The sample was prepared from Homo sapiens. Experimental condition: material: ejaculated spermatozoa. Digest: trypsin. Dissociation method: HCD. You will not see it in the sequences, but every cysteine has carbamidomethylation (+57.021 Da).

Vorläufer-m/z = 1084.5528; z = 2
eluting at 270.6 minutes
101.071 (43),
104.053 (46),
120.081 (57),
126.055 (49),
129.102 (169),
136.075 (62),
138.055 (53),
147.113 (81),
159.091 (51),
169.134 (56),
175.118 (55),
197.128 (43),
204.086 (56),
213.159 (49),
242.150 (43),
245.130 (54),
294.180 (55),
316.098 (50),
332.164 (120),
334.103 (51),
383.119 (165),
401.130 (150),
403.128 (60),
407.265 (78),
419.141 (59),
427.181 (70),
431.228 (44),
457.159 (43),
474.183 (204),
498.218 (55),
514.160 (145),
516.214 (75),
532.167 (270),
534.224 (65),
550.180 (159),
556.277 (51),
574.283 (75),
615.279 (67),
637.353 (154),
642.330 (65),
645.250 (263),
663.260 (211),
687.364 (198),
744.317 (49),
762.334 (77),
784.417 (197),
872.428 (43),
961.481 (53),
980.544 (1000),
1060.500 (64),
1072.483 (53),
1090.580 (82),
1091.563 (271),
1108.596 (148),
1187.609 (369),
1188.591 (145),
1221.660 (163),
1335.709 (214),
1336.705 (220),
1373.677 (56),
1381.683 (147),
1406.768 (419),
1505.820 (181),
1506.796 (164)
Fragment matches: 147.113 -> y1 +K | 294.180 -> y2 +F | 407.265 -> y3 +L | 637.353 -> y5 +TE | 784.417 -> y6 +F | 980.544 -> y8 +PV | 1108.596 -> y9 +Q | 1335.709 -> y11 +NL | 1406.768 -> y12 +A | 1505.820 -> y13 +V | 419.141 -> b4 | 550.180 -> b5 +M | 663.260 -> b6 +L | 762.334 -> b7 +V | 1060.500 -> b10 +ANL | 129.102 -> y1-H2O | 1090.580 -> y9-H2O | 1091.563 -> y9-NH3 | 401.130 -> b4-H2O | 532.167 -> b5-H2O | 645.250 -> b6-H2O | 744.317 -> b7-H2O | 169.134 -> int(PV-CO) | 197.128 -> int(PV) | 213.159 -> int(LV) | 242.150 -> int(LQ) | 245.130 -> int(ML) | 316.098 -> int(DSM-H2O) | 332.164 -> int(SML) | 334.103 -> int(DSM) | 574.283 -> int(PVFTE) | 687.364 -> int(PVFTEL) | 101.071 -> immonium Q | 104.053 -> immonium M | 120.081 -> immonium F | 1336.705 -> y11 iso1
Top candidate: ESDSMLVANLQPVFTELFK [99%]
PTMs: none; Calculated mass: 2167.0871 Da; Mass error: +1.8 ppm; Intensity explained: 67%; Protein's organism: Homo sapiens; Order not fixed by the main ion series: E1-S4, N9-L10, P12-V13, T15-E16